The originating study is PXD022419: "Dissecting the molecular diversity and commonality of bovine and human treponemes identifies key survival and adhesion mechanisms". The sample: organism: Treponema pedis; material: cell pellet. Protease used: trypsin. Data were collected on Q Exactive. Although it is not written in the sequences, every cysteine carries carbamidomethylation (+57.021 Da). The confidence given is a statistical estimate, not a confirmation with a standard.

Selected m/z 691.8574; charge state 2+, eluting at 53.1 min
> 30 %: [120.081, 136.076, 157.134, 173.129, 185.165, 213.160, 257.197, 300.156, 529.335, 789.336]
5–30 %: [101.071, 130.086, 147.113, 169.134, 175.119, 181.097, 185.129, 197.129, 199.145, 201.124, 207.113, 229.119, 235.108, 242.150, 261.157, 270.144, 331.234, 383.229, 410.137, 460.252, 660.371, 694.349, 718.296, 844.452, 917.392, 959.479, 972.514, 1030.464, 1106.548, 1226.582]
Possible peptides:
#1 VIFDM(ox)TMPTALK: 0.90
Formula: C62H103N13O18S2 | Calculated mass: 1381.6985 Da | Precursor mass error: +1.2 ppm | Backbone bonds with an ion: 5 of 11
Interpreted peaks:
* 120.081 = immonium F
* 130.086 = y1-17
* 147.113 = y1
* 185.165 = a2
* 213.160 = b2
* 270.144 = int PTA
* 331.234 = y3
* 383.229 = int PTAL
* 410.137 = int FDM(ox)
* 529.335 = y5
* 660.371 = y6
* 1106.548 = y10-64